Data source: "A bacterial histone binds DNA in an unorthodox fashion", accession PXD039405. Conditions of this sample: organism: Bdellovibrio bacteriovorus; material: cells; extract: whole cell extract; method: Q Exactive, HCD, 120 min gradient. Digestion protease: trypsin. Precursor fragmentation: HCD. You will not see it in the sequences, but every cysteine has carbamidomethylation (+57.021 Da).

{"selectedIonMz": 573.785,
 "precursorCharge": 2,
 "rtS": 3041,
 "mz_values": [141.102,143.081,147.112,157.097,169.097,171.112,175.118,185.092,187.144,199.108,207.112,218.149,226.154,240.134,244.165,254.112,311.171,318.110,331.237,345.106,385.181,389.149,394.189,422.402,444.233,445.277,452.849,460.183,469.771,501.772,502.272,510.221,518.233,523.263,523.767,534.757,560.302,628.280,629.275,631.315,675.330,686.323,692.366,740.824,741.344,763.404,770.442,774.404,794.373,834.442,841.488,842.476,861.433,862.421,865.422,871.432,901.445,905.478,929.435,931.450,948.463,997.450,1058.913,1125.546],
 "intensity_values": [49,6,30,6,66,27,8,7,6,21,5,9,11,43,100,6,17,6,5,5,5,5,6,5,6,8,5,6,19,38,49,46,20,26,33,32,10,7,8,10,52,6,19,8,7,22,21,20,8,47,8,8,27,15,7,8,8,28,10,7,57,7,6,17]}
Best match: TPSSVN[Deamidated]DNLAK (98%)
Theoretical neutral mass: 1145.5564 Da
Explained intensity: 29%
Bond coverage: 10 of 10
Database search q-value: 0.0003
Protein match: Uncharacterized protein (Bd2685, Q6MJT3)
Position in protein: 108-118
Residues whose order the peaks leave open: none
Assigned peaks: 147.112 [y1], 171.112 [a2], 199.108 [b2], 218.149 [y2], 331.237 [y3], 345.106 [int. N[Deamidated]DN], 445.277 [y4], 523.263 [y10++], 523.767 [y10++ 13C], 560.302 [y5], 675.330 [y6], 774.404 [y7], 861.433 [y8], 929.435 [b9], 931.450 [y9-NH3], 948.463 [y9]